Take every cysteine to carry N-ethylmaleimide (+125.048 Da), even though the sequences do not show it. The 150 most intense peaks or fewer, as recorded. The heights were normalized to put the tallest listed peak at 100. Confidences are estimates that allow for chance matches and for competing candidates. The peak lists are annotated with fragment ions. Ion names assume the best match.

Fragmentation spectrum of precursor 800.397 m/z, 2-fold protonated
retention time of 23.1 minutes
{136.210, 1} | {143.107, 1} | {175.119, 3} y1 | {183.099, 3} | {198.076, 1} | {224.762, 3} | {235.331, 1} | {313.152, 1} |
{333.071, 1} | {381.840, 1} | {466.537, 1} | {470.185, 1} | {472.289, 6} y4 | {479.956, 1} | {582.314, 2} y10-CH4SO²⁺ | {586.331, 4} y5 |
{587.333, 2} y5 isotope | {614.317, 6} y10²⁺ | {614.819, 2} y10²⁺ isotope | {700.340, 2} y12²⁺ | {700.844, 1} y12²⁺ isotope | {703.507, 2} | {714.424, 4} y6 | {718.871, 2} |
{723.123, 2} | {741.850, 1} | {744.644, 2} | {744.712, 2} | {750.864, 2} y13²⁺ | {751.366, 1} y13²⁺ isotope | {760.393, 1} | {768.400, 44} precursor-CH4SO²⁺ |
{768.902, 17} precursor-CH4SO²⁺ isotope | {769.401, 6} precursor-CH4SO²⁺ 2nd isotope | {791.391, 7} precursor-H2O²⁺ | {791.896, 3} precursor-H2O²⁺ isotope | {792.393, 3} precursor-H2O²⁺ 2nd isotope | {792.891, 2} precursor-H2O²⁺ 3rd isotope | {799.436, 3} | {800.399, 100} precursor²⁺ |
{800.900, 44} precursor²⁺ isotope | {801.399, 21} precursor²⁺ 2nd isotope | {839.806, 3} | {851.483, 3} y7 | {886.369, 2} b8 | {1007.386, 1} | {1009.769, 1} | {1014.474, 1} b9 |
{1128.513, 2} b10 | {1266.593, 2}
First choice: VTGDM(ox)QTHKNPSLR
Conf.: near certain
PTMs: oxidation on M5; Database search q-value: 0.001; From protein: Adenylyl cyclase-associated protein (capt, Q9VPX6); Location: 586-599; Order not shown by the fragments: G3-D4, M5-T7, P11-L13

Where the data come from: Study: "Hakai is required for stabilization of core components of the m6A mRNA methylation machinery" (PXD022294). The sample originates from Drosophila melanogaster. Sample conditions: strain: S2R+; material: cells; genotype: control knockdown (lacZ dsRNA). Proteolysis: trypsin. Instrument and fragmentation method: Q Exactive Plus, HCD.